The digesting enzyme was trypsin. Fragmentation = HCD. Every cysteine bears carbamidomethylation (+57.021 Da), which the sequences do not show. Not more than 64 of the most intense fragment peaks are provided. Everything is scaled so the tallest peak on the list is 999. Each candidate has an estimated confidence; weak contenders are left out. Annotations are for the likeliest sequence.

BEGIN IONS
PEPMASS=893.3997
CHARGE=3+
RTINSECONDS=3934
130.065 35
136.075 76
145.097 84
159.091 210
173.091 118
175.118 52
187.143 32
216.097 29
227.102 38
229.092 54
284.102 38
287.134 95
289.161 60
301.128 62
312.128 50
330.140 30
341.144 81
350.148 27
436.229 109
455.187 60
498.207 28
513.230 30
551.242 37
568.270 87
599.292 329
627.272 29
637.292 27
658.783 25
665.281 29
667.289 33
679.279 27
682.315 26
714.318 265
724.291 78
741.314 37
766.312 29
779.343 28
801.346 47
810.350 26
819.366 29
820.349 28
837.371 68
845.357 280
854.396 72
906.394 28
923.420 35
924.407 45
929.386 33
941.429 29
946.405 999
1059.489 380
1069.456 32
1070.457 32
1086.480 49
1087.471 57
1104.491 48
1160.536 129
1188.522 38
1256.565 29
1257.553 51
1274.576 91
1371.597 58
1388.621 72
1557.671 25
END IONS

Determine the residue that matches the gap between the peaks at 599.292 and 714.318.
A gap of 115.026 fits aspartate (D), residue mass 115.027.

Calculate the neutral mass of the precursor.
Neutral mass = 3 × (m/z − 1.00728) = 2677.177 Da.

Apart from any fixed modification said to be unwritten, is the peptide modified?
No.

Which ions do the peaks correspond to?
136.08: immonium Y; 145.10: a2+; 159.09: immonium W; 173.09: b2+; 175.12: y1+; 216.10: int NT; 227.10: int PE; 229.09: int NN; 287.13: b3+; 289.16: y2+; 301.13: int WN; 312.13: int NNT-H2O; 330.14: int NNT; 341.14: int NPE; 350.15: int YW; 436.23: y3+; 455.19: int NPEN; 513.23: b5+; 568.27: int PENNL; 599.29: y4+; 627.27: b6+; 714.32: y5+; 724.29: b7-NH3+; 741.31: b7+; 779.34: y12-NH3++; 837.37: b8-NH3+; 845.36: y6+; 854.40: b8+; 923.42: b9-H2O+; 924.41: b9-NH3+; 929.39: y7-NH3+; 941.43: b9+; 946.41: y7+; 1059.49: y8+; 1086.48: b10-H2O+; 1087.47: b10-NH3+; 1104.49: b10+; 1160.54: y9+; 1256.57: y10-H2O+; 1257.55: y10-NH3+; 1274.58: y10+; 1371.60: y11-NH3+; 1388.62: y11+; 1557.67: y12-NH3+

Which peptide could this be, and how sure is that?
TANPENNLSYWNNTITMDYFNR (almost certain)